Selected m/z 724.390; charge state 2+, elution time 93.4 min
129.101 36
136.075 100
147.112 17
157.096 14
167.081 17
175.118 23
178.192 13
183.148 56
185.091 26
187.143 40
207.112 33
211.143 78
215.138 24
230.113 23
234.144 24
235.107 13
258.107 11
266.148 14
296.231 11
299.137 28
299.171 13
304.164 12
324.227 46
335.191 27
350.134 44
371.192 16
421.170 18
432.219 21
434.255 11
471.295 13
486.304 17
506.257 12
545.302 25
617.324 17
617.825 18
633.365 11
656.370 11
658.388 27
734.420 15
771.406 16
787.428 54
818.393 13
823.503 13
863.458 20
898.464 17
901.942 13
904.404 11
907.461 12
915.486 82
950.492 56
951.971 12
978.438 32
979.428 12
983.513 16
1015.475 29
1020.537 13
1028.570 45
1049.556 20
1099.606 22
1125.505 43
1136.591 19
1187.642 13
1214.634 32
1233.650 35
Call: TLPSVSETFPTLR
Assignment confidence: 99%
Elemental formula: C65H106N16O21
Monoisotopic mass: 1446.7718 Da
Backbone bonds with an ion: 9 of 12
Precursor neutral mass: 1446.765 Da
Peak assignments: y8 950.492, a2 187.143, y11 1233.650, b2 215.138, y1 175.118, y7 863.458, y9 1049.556, y10 1136.591, y11^2+i 617.825, y11^2 617.324, y4 486.304, y6 734.420, y5 633.365
Probable co-eluting peptide: YADALQEIIQER [z=2] - b2 235.107, b3 350.134, b4 421.170, y3 432.219, y4 545.302, y5 658.388, y6 787.428, y7 915.486, y8 1028.570, y9 1099.606, y10 1214.634

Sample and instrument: The analysed material came from Homo sapiens. RPE pellets freeze/thawed, differential centrifugation to organelle-enriched fraction; surfactant cocktail extraction, precipitation, on-pellet tryptic digestion; nano-LC (65 cm C18, 180 min) Orbitrap Fusion Lumos DDA, HCD, 240k MS1 (IonStar label-free). Proteolysis was carried out with trypsin. For these measurements the instrument was Orbitrap Fusion Lumos.